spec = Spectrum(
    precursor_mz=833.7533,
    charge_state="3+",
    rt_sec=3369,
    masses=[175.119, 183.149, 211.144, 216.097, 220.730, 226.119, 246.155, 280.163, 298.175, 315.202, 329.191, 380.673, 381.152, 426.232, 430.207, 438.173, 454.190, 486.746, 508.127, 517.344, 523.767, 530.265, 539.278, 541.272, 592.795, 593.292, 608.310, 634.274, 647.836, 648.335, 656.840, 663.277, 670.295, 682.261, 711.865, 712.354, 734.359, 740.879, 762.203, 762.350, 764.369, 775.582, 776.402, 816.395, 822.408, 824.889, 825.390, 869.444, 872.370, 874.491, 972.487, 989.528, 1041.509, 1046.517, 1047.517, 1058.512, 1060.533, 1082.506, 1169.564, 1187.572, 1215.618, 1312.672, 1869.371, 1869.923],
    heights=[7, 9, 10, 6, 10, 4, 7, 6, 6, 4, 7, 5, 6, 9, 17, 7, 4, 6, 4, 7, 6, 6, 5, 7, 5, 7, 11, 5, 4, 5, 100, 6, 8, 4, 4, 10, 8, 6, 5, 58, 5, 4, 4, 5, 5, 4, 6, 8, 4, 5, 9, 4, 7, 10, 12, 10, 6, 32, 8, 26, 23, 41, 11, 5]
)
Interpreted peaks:
m/z 517.344: y4
m/z 874.491: y7
m/z 989.528: y8
m/z 1215.618: y10
m/z 608.310: y10^2+
m/z 1312.672: y11
m/z 656.840: y11^2+
m/z 869.444: y15^2+
m/z 381.152: b4
m/z 438.173: b5
m/z 663.277: b7
m/z 762.350: b8
m/z 430.207: b9^2+
m/z 972.487: b10
m/z 486.746: b10^2+
m/z 530.265: b11^2+
m/z 1187.572: b12
m/z 647.836: y11-H2O^2+
m/z 648.335: y11-NH3^2+
m/z 711.865: y12-H2O^2+
m/z 712.354: y12-NH3^2+
m/z 1041.509: b11-H2O
m/z 1169.564: b12-H2O
m/z 216.097: a3
m/z 734.359: a8
m/z 183.149: int. PL-CO
m/z 211.144: int. PL
m/z 226.119: int. PQ
m/z 280.163: int. PLS-H2O
m/z 298.175: int. PLS
m/z 426.232: int. PLSQ
Best match: GGEHGPQVPLSQPPEDELDRLTK
Match confidence: almost certain
Modifications: none; Explained intensity: 66%; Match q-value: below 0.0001; Order not fixed by the main ion series: G1-H4, P6-Q7, P14-E15, E17-D19, R20-K23

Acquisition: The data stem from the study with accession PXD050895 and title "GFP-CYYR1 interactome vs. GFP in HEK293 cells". The sample derives from Homo sapiens. Conditions of this sample: strain: HEK293; material: cell lysate; extract: GFP-Trap affinity pull-down. The proteins had been digested by trypsin. Spectra were acquired by HCD fragmentation; the instrument was Q Exactive HF-X.